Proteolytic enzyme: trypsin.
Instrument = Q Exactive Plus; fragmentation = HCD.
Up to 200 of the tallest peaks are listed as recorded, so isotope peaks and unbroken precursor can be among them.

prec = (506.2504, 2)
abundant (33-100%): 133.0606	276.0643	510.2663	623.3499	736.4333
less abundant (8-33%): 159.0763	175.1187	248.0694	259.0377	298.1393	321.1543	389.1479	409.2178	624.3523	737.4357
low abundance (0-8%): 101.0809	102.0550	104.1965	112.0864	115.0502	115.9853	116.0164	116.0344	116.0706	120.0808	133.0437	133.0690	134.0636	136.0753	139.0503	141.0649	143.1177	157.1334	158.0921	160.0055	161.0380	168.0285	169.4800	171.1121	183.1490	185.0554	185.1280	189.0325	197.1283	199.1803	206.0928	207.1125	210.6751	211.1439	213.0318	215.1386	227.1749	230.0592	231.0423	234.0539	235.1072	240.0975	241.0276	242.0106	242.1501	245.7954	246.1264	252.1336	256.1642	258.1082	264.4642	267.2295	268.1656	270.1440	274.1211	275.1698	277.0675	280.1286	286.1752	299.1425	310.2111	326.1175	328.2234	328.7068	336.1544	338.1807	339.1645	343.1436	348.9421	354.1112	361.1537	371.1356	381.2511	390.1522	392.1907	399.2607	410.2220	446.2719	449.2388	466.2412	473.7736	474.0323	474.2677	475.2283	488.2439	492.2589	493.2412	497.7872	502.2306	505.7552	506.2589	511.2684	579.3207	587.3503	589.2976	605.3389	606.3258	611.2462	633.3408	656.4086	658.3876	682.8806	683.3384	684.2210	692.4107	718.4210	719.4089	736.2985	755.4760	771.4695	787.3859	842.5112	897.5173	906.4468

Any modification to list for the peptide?
Yes, list carbamidomethylation on C2.

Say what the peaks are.
y1 (175.1187) | y2 (338.1807) | y3 (409.2178) | y4 (510.2663) | y5 (623.3499) | y6 (736.4333) | b2 (276.0643) | b3 (389.1479) | b4 (502.2306) | y1-NH3 (158.0921) | y2-NH3 (321.1543) | y3-NH3 (392.1907) | y4-H2O (492.2589) | y4-NH3 (493.2412) | y5-H2O (605.3389) | y5-NH3 (606.3258) | y6-H2O (718.4210) | y6-NH3 (719.4089) | b3-H2O (371.1356) | a2 (248.0694) | a3 (361.1537) | internal IT-H2O (197.1283) | internal II-CO (199.1803) | internal AY-CO (207.1125) | internal IT (215.1386) | internal II (227.1749) | internal AY (235.1072) | internal C[Carbamidomethyl]I-CO (246.1264) | internal ITA-H2O (268.1656) | internal C[Carbamidomethyl]I (274.1211) | internal ITA (286.1752) | internal IIT-H2O (310.2111) | internal IIT (328.2234) | internal TAY (336.1544) | internal IITA (399.2607) | internal ITAY (449.2388) | imm(R-NH3) (112.0864) | imm(C(cam)) (133.0437) | imm(Y) (136.0753) | b2 isotope (277.0675) | b3 isotope (390.1522) | y3 isotope (410.2220) | y4 isotope (511.2684) | y5 isotope (624.3523) | y6 isotope (737.4357)

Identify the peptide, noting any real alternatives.
DC[Carbamidomethyl]IITAYR
Conf.: 99%
Probably mixed in: AVALALGAAGAK (2+), giving b2 (171.1121) | b3 (242.1501) | y3 (275.1698) | y6 (474.2677) | y7 (587.3503) | y8 (658.3876) | y9 (771.4695) | y10 (842.5112)